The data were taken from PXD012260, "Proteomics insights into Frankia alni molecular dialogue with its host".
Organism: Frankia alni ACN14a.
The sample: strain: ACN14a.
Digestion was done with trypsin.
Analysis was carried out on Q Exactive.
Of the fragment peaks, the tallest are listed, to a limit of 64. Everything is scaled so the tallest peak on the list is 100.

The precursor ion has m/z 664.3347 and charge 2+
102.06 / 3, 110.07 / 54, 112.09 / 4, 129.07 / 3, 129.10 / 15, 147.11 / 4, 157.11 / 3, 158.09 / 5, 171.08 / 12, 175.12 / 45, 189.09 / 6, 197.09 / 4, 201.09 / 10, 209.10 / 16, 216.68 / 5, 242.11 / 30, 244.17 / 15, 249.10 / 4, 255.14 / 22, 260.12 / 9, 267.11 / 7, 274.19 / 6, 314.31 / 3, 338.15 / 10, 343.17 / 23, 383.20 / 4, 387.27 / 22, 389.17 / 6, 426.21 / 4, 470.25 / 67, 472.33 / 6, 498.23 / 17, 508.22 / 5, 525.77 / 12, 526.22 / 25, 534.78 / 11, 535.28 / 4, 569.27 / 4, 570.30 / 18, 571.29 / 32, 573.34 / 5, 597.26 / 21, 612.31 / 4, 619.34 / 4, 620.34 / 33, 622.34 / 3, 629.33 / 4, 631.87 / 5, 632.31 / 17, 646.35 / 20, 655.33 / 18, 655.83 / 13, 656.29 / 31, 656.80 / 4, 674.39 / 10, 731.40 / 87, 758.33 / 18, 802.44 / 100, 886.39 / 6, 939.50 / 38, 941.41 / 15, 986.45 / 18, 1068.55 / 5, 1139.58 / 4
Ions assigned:
175.12	y1
274.19	y2
387.27	y3
573.34	y5
674.39	y6
731.40	y7
802.44	y8
939.50	y9
470.25	y9^2+
1068.55	y10
534.78	y10^2+
1139.58	y11
570.30	y11^2+
189.09	b2
260.12	b3
389.17	b4
526.22	b5
597.26	b6
941.41	b10
157.11	y1-H2O
158.09	y1-NH3
525.77	y10-H2O^2+
612.31	y12-NH3^2+
171.08	b2-H2O
242.11	b3-H2O
508.22	b5-H2O
498.23	a5
655.33	p-H2O^2+
655.83	p-NH3^2+
129.07	internal AG
201.09	internal AE
209.10	internal HA
249.10	internal EH-H2O
267.11	internal EH
338.15	internal AEH
102.06	immonium E
110.07	immonium H
112.09	immonium R-NH3
Candidate: STAEHAGTADLVR
P(correct): 99%
Elemental formula: C54H90N18O21
Source protein: RNA polymerase sigma factor SigA (sigA, Q8GGT8)
Species: Frankia alni
Residues the ladder does not order: S1-T2, A9-D10